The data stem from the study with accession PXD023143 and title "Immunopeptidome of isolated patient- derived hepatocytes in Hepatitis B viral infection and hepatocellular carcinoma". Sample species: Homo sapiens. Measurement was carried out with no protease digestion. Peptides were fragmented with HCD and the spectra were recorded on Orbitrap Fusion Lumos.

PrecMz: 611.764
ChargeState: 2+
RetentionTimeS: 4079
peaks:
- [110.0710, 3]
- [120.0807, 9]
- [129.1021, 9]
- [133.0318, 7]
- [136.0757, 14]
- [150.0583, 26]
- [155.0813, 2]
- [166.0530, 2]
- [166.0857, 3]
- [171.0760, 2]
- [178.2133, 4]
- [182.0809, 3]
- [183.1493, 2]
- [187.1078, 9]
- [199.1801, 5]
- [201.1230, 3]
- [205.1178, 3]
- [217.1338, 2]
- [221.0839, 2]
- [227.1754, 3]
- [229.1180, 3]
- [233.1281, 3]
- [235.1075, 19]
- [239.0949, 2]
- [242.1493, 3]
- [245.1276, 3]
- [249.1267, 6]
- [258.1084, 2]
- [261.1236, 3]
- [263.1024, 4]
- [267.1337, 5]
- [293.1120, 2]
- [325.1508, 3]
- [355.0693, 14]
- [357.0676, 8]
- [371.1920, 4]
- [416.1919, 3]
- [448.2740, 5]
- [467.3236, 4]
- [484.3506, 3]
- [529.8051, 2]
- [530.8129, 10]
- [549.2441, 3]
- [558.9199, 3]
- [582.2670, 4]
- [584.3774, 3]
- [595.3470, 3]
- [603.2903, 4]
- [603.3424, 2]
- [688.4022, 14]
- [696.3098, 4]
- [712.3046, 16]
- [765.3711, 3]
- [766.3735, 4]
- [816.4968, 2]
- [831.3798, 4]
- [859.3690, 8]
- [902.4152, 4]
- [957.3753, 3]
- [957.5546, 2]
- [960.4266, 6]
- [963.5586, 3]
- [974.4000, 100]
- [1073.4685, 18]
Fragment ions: [(120.0807, "imm. F"), (136.0757, "imm. Y"), (150.0583, "y1"), (235.1075, "a2"), (249.1267, "y2"), (263.1024, "b2"), (549.2441, "int RNYD"), (582.2670, "b4"), (696.3098, "b5"), (831.3798, "a6"), (859.3690, "b6"), (957.3753, "b7-NH3"), (960.4266, "y7"), (974.4000, "b7"), (1073.4685, "b8")]
Putative peptide: DFYRNYDVM - 99%
Mods: none; Intensity explained: 52%; Backbone bonds with an ion: 6 of 8; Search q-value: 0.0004; From protein: Cytochrome c oxidase subunit 6C (COX6C, P09669); Protein's organism: Homo sapiens